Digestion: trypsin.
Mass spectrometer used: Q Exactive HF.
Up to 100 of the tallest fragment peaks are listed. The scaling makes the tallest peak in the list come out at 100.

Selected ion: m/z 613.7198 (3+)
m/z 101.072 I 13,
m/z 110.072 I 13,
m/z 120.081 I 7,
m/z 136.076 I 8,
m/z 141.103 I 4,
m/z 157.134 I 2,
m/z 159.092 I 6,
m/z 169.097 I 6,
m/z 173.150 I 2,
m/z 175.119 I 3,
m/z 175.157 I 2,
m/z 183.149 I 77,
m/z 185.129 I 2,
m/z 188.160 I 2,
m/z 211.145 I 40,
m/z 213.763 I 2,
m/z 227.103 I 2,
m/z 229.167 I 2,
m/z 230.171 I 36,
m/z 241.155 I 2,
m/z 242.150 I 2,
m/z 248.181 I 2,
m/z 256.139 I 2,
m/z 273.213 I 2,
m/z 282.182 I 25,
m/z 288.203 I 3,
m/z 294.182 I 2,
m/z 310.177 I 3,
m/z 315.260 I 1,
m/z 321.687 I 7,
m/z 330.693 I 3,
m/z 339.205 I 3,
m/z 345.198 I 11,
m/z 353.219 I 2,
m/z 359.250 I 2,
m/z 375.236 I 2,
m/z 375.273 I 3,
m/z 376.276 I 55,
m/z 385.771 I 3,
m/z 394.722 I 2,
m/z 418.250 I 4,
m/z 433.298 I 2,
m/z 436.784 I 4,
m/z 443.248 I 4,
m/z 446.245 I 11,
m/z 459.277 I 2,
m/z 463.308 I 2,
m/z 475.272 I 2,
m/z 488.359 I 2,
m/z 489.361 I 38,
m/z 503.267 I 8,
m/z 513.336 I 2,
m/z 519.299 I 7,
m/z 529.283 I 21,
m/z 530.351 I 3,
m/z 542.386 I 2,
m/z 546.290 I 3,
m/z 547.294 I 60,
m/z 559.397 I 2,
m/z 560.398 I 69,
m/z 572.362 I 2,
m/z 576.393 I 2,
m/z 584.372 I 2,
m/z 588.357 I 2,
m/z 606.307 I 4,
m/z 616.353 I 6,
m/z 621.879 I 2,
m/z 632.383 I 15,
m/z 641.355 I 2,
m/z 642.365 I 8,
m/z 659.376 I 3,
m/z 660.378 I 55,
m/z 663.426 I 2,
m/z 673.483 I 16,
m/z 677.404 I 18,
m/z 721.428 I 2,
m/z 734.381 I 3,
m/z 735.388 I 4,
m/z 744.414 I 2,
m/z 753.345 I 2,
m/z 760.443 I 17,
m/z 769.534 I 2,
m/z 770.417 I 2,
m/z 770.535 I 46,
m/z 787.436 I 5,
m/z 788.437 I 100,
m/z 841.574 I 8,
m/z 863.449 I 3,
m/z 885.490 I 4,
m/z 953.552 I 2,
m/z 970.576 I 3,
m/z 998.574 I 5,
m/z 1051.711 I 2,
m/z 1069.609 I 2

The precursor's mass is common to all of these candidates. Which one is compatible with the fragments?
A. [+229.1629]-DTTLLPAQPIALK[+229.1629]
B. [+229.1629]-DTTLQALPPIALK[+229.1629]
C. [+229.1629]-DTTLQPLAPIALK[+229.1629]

Option: C; peptide: [+229.1629]-DTTLQPLAPIALK[+229.1629]. b and y ions matched to peaks: 11 for A, 13 for B and 16 for C.

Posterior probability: 99%
Peak identities:
ion	m/z
immonium Q	101.072
internal-AP-CO	141.103
internal-LA-CO	157.134
internal-AP	169.097
internal-PL-CO	183.149
internal-LA	185.129
internal-PL	211.145
whole tag	230.171
internal-LQ	242.150
internal-PLA	282.182
internal-LQP	339.205
b1+	345.198
internal-APIA	353.219
y1-NH3+	359.250
y1+	376.276
y5++	385.771
a2+	418.250
b2+	446.245
y2+	489.361
a3+	519.299
b3-H2O+	529.283
y3-H2O+	542.386
b3+	547.294
y3+	560.398
a4+	632.383
b4-H2O+	642.365
b4+	660.378
y4+	673.483
a5+	760.443
y5+	770.535
b5+	788.437
y6+	841.574
b6+	885.490
a7+	970.576
b7+	998.574
y8+	1051.711
b8+	1069.609